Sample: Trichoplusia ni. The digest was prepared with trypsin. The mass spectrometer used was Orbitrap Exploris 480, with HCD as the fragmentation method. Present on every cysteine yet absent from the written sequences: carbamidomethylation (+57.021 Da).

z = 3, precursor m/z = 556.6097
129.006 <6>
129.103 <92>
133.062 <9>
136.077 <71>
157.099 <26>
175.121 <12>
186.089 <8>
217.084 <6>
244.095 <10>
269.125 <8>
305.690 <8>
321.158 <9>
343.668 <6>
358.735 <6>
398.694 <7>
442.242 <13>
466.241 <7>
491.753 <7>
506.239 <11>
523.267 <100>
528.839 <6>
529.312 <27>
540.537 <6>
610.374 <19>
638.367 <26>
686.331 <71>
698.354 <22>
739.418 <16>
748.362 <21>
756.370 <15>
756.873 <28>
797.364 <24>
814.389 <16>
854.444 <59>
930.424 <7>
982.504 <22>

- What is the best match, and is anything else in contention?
  #1 GVERPVTDQYGQYR: 0.99

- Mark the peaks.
  - y(1), 175.121
- y(3), 466.241
- y(4), 523.267
- y(5), 686.331
- y(5)++, 343.668
- y(6), 814.389
- y(12)++, 756.370
- b(2), 157.099
- b(4), 442.242
- b(6), 638.367
- b(7), 739.418
- b(8), 854.444
- b(9), 982.504
- b(9)++, 491.753
- y(2)-NH3, 321.158
- y(4)-NH3, 506.239
- y(6)-NH3, 797.364
- a(2), 129.103
- a(6), 610.374
- internal-GQ, 186.089
- internal-TD, 217.084
- internal-DQ, 244.095
- Imm-Y, 136.077
- y(12)++ M+1, 756.873

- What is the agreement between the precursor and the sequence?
  The calculated m/z is 556.6094, so the error is +0.6 ppm.

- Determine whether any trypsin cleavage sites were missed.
  Zero.